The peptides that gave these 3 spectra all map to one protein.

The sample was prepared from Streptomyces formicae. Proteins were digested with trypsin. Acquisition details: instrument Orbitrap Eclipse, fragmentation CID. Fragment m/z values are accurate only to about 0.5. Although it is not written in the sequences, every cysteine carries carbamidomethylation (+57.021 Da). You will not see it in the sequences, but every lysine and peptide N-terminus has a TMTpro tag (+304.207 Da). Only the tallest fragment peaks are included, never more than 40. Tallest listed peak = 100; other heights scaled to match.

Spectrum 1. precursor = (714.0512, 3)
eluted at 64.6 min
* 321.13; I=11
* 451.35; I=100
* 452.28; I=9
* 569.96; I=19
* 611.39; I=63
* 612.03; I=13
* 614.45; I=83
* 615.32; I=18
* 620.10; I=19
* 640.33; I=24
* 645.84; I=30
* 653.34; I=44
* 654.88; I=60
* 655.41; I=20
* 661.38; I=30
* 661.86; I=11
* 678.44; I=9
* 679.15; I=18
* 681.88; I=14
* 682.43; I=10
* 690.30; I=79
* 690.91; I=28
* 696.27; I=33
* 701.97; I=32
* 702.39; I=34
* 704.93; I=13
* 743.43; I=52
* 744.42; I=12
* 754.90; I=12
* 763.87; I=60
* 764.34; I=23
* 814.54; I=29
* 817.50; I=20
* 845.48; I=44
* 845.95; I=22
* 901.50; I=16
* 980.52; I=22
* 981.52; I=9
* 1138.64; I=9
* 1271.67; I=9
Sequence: AAAGELYGTTSAEYK 0.99
Peak identities: y1 (451.35), y2 (614.45), y3 (743.43), y4 (814.54), y5 (901.50), b6 (817.50), b7 (980.52), b9 (1138.64), b9^2 (569.96), b13^2 (763.87), b14^2 (845.48), b10-H2O^2 (611.39), b11-H2O^2 (654.88), b12-H2O^2 (690.30), b13-H2O^2 (754.90), y1+i (452.28), y2+i (615.32), y3+i (744.42), b7+i (981.52)

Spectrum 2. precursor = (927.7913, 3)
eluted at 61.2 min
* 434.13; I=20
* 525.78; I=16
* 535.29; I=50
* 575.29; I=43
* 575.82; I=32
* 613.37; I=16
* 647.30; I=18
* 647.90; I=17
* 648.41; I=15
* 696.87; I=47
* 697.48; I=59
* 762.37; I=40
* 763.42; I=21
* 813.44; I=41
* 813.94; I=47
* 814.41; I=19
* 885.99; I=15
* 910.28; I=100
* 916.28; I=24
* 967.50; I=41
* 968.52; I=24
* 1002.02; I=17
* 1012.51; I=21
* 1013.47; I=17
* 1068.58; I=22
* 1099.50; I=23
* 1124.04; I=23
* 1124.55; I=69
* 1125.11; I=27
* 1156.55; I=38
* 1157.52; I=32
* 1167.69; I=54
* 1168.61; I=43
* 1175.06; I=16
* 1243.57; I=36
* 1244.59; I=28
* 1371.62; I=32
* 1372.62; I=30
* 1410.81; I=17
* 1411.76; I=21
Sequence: QYSGQVTVGSVQSGSSYNLTDSGR 0.99
Peak identities: y4 (434.13), y5 (535.29), y7 (762.37), y9 (1012.51), y10 (1099.50), y11 (1156.55), y12 (1243.57), y13 (1371.62), b6 (967.50), b7 (1068.58), b8 (1167.69), b11 (1410.81), b13^2 (813.44), b19^2 (1124.55), y23^2 or b20^2 (1175.06), y7+i (763.42), b6+i (968.52), y9+i (1013.47), y11+i (1157.52), b8+i (1168.61), y12+i (1244.59), y13+i (1372.62)

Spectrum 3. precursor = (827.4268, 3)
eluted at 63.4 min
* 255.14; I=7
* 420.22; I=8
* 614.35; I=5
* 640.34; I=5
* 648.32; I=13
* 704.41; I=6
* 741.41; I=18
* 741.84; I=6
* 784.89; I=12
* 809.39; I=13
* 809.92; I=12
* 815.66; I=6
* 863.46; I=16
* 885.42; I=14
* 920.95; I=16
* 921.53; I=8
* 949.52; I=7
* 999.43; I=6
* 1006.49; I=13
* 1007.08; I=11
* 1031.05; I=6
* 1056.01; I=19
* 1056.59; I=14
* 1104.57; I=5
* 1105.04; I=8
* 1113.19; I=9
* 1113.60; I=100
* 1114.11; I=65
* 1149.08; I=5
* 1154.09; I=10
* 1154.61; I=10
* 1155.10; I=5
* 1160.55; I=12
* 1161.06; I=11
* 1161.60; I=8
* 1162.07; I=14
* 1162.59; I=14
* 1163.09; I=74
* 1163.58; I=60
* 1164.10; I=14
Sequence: DGASLDKWSSNAGNVDVH 0.99
Peak identities: y2 (255.14), y6 (640.34), y10 (999.43), y12^2 (809.39), y17^2 (1031.05), b1 (420.22), b6 (863.46), b7^2 (648.32), b8^2 (741.41), b9^2 (784.89), b11^2 (885.42), b12^2 (920.95), b13^2 (949.52), b14^2 (1006.49), b15^2 (1056.01), b16^2 (1113.60), b17^2 (1163.09), b16-H2O^2 (1104.57), b17-H2O^2 (1154.09)

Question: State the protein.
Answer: Neutral metalloproteinase (KY5_5586c, A0A291QGJ2).

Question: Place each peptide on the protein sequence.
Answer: QYSGQVTVGSVQSGSSYNLTDSGR (234-257), DGASLDKWSSNAGNVDVH (438-455), AAAGELYGTTSAEYK (527-541).

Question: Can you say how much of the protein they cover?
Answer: Of the 677 residues in the protein, the peptides cover 57, or 8%.